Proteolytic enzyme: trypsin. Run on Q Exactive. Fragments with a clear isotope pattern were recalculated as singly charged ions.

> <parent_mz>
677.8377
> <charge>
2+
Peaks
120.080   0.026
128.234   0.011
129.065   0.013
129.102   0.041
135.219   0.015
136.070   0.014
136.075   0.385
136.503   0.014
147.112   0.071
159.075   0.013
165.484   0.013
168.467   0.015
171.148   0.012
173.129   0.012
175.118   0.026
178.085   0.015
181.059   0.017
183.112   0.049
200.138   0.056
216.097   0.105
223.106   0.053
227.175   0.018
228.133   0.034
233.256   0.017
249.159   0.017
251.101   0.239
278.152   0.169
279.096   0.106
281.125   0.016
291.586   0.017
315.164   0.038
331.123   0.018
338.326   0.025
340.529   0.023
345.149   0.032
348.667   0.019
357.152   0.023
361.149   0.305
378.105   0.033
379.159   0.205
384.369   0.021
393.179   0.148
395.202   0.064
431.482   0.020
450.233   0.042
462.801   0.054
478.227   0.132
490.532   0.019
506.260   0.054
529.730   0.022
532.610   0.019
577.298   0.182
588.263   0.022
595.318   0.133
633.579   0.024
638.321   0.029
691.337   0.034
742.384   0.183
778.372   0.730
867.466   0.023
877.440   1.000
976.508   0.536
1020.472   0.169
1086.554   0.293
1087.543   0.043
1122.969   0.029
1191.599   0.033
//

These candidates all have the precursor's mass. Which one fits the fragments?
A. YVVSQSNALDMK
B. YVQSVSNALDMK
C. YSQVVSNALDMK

YSQVVSNALDMK (C).

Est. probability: 0.99
Identified fragments:
  129.102 y1-H2O
  136.075 imm. Y
  147.112 y1
  200.138 internal-QV-CO
  216.097 internal-SQ
  223.106 a2
  228.133 internal-QV
  251.101 b2
  278.152 y2
  315.164 internal-SQV
  361.149 b3-H2O
  379.159 b3
  393.179 y3
  450.233 a4
  478.227 b4
  506.260 y4
  577.298 b5
  691.337 y6
  778.372 b7
  877.440 y8
  976.508 y9
  1086.554 y10-H2O
  1087.543 y10-NH3
  1191.599 y11